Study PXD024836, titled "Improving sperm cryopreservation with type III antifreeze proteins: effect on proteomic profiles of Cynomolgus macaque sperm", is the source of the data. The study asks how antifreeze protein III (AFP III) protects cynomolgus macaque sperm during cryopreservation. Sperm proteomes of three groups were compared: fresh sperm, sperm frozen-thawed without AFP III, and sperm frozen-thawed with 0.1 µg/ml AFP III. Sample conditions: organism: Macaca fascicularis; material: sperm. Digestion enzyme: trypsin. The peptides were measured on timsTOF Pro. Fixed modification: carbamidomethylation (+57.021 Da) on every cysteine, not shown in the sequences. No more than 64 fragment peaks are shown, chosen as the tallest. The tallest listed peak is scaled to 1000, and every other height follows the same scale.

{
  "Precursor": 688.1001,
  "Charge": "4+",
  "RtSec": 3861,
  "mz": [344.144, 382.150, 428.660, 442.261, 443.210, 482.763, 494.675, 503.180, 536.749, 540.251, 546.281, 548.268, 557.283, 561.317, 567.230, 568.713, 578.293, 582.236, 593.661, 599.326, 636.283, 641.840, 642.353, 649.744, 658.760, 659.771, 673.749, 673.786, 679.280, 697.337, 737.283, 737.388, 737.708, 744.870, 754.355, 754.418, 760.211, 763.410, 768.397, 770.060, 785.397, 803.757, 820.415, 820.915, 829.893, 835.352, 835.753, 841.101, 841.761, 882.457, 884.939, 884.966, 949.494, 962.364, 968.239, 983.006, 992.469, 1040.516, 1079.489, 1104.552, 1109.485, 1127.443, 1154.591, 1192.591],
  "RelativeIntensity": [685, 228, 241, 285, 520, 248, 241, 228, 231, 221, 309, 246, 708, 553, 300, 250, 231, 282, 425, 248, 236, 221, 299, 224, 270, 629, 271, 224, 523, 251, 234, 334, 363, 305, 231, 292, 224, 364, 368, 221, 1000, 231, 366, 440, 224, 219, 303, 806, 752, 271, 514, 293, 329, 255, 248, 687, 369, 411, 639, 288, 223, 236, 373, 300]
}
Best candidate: DIDVVKDPVEDELHKEVEVIEATK (confidence 99%)
Elemental formula: C120H197N29O44
Mass error: -12.9 ppm
Matched intensity: 33%
Cleavages seen: 13 of 23
Order not fixed by the main ion series: D1-I2, D11-L13, H14-K15, E16-E18, I20-K24
Explained peaks:
344.144: b3+
442.261: int. DVVK
443.210: b4+
561.317: y5+
578.293: b15+++
641.840: y11++
697.337: b18+++
785.397: b7+
820.415: y14++
820.915: y14++ iso1
841.101: y22+++
882.457: b8+
884.939: y15++
983.006: y17++
1040.516: y18++
1104.552: y19++